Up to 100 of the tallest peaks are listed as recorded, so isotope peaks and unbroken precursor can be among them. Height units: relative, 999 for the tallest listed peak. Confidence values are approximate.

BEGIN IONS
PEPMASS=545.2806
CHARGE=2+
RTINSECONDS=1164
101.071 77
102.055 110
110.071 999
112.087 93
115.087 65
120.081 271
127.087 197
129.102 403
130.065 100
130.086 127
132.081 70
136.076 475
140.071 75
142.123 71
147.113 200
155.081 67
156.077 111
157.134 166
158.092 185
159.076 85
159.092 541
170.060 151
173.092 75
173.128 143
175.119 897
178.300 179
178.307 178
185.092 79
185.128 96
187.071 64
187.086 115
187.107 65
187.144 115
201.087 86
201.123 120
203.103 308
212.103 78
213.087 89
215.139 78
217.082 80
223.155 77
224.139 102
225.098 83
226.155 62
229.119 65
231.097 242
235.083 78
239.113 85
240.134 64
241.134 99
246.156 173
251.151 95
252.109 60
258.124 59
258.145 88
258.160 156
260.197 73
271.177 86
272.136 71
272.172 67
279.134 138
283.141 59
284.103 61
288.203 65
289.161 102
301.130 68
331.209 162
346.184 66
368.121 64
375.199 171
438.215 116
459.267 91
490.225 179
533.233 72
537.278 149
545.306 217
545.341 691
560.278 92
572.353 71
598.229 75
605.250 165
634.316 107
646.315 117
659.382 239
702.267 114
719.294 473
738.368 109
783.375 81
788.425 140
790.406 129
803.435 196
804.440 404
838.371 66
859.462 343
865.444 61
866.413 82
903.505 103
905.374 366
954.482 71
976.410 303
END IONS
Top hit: TEAESLIGNR [99%]
Formula: C44H76N14O18
Calculated mass: 1088.5462 Da
Mass error: +0.4 ppm
Bonds covered: 8 of 9
Source protein: Laminin subunit gamma-1 (O3P69_006102, A0AAW0U5X4)
Location: 1344-1353
Order not fixed by the main ion series: T1-E2
What each peak is:
102.055: imm. E
112.087: imm. R-NH3
158.092: y1-NH3
175.119: y1
203.103: a2
213.087: b2-H2O
231.097: b2
272.136: y2-NH3
289.161: y2
346.184: y3
459.267: y4
572.353: y5
659.382: y6
788.425: y7
859.462: y8

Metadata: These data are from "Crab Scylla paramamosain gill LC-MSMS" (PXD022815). organism=Scylla paramamosain. The digesting enzyme was trypsin. The mass spectrometer used was Orbitrap Fusion Lumos, with HCD as the fragmentation method.